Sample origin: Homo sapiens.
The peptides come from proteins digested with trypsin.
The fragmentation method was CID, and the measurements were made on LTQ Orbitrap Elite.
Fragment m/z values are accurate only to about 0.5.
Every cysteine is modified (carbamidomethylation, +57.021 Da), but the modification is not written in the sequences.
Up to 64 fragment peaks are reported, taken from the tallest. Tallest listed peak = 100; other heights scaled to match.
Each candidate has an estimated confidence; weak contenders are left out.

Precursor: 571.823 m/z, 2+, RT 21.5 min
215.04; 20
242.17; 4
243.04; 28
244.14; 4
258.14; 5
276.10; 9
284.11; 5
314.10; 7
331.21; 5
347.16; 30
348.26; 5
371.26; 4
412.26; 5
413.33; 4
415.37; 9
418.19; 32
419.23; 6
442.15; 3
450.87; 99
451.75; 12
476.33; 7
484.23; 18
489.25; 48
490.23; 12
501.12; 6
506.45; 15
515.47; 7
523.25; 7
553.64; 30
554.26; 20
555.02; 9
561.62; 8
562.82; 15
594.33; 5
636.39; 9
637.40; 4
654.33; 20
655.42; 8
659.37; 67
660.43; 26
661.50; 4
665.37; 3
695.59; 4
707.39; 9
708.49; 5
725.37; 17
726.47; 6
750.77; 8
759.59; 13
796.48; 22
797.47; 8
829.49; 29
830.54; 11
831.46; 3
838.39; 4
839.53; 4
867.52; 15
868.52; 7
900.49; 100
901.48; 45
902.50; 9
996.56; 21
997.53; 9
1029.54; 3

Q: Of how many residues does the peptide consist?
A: 10 residues long.

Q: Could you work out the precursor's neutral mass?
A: Multiplying (m/z − 1.00728) by 2 gives a neutral mass of 1141.631 Da.

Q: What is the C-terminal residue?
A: Lysine, written K.

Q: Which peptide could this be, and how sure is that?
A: LEAK[Acetyl]K[Acetyl]AAAEK
Assignment confidence: high

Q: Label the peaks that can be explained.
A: 215.04 is a2 | 243.04 is b2 | 258.14 is y2-H2O | 276.10 is y2 | 314.10 is b3 | 347.16 is y3 | 415.37 is y7++ | 418.19 is y4 | 419.23 is y4 iso1 | 450.87 is y8++ | 484.23 is b4 | 489.25 is y5 | 490.23 is y5 iso1 | 562.82 is prec-H2O++ | 636.39 is b5-H2O | 654.33 is b5 | 655.42 is b5 iso1 | 659.37 is y6 | 660.43 is y6 iso1 | 707.39 is b6-H2O | 725.37 is b6 | 726.47 is b6 iso1 | 796.48 is b7 | 797.47 is b7 iso1 | 829.49 is y7 | 830.54 is y7 iso1 | 867.52 is b8 | 868.52 is b8 iso1 | 900.49 is y8 | 901.48 is y8 iso1 | 996.56 is b9 | 997.53 is b9 iso1 | 1029.54 is y9

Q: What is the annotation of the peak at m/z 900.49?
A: Identity of m/z 900.49: y8 - the last 8 residues (AKKAAAEK), charge 1+.